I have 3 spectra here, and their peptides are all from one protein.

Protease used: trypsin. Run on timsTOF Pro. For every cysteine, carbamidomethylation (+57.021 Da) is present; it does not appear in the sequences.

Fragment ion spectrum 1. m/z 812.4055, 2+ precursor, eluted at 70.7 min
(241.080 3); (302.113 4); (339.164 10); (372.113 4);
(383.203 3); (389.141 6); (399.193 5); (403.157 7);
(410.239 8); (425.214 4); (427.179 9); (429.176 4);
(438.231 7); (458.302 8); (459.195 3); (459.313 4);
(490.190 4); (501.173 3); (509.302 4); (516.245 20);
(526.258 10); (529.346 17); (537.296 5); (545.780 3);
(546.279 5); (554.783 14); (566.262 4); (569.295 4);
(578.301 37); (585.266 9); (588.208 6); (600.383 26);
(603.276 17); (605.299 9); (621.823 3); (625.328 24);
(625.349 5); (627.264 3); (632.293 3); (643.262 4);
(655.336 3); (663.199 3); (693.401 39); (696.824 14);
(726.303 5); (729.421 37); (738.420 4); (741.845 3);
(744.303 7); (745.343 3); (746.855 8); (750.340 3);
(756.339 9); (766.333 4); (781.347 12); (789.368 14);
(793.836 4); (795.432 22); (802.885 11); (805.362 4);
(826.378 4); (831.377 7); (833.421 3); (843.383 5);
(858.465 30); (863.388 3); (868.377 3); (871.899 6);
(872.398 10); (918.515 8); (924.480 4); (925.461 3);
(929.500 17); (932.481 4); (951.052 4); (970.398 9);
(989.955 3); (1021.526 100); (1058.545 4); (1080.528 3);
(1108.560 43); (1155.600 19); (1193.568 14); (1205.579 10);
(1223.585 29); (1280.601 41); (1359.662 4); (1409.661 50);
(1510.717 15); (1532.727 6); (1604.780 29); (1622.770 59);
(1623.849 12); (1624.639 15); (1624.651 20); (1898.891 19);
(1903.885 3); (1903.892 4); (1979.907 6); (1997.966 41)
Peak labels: 1021.53 y9 | 1409.66 y12 | 1108.56 y10 | 1223.59 y11 | 625.33 y5 | 795.43 y7 | 516.25 b4 | 603.28 b5 | 1510.72 y13 | 554.78 y10++ | 696.82 y12-NH3++ | 526.26 y4 | 1205.58 y11-H2O | 585.27 b5-H2O | 746.86 y13-H2O++ | 403.16 int TWD | 389.14 int WDS | 425.21 y3 | 924.48 y8 | 490.19 int TWDS | 738.42 y6 | 383.20 b3-H2O | 1080.53 b10-H2O | 868.38 b8-H2O | 545.78 y10-H2O++
Sequences that fit: {"ITWDSPEGIVTSYR": "99%"}

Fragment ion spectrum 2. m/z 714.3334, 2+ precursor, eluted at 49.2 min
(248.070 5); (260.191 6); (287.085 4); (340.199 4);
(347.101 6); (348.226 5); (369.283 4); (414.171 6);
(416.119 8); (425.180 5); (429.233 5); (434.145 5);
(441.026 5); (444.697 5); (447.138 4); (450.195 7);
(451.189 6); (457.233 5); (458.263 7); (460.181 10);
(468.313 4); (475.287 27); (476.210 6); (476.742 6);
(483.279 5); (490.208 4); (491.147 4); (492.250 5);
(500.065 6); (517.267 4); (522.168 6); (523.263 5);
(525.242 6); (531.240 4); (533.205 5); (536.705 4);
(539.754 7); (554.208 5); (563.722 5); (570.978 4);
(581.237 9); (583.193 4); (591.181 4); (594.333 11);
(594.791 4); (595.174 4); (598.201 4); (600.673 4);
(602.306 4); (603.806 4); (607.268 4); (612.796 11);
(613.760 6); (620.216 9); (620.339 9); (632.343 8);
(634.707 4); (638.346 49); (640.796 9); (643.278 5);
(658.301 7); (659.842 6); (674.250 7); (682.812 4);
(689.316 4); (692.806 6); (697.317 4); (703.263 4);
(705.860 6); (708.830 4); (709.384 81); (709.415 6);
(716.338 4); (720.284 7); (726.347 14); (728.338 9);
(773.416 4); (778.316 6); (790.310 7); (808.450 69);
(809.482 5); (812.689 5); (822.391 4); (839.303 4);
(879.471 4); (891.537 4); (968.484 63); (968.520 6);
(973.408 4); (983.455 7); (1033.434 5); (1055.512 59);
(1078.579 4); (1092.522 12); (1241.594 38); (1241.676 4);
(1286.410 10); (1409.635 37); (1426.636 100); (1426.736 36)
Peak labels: 709.38 y6 | 808.45 y7 | 968.48 y8 | 1055.51 y9 | 638.35 y5 | 1241.59 y10 | 475.29 y4 | 612.80 y10-NH3++ | 460.18 b4 | 620.34 y5-H2O | 620.22 b5 | 450.20 int AYSQ | 458.26 y4-NH3 | 790.31 b7 | 248.07 int SC | 434.15 int WSC
Sequences that fit: {"GEWSCVAYSQIK": "99%"}

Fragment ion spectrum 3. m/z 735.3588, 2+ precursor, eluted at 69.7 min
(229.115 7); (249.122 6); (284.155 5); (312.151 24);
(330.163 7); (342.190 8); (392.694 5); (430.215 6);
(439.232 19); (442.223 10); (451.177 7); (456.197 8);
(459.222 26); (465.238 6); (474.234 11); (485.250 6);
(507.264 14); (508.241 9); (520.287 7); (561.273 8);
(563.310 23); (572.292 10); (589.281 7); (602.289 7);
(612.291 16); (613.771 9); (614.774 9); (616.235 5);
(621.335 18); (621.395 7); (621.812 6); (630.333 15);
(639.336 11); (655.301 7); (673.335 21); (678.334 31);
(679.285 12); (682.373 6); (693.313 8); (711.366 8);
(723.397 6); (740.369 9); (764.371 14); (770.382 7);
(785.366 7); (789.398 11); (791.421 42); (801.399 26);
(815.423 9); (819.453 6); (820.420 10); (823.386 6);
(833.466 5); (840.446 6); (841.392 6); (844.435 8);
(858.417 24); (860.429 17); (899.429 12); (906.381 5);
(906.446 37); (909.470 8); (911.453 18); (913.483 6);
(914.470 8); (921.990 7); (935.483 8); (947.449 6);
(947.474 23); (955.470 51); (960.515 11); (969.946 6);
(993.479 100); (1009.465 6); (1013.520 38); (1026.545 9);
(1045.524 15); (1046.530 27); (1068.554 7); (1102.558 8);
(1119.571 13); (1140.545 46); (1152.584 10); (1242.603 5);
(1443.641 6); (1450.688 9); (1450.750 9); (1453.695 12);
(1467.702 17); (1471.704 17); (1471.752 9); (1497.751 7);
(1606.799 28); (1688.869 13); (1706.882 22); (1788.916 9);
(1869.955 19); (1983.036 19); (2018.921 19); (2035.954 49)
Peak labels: 993.48 y9 | 1140.55 y10 | 791.42 y7 | 906.45 y8 | 678.33 y6 | 459.22 b4-H2O | 312.15 b3-H2O | 563.31 y5 | 612.29 y11-H2O++ | 679.29 b6 | 451.18 int TFSD | 330.16 b3 | 229.12 b2
Sequences that fit: {"DLTFSDIDSTSLR": "99%"}

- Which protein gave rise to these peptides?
  Fibronectin (fn1a, A0A8C9XY41, Sander lucioperca).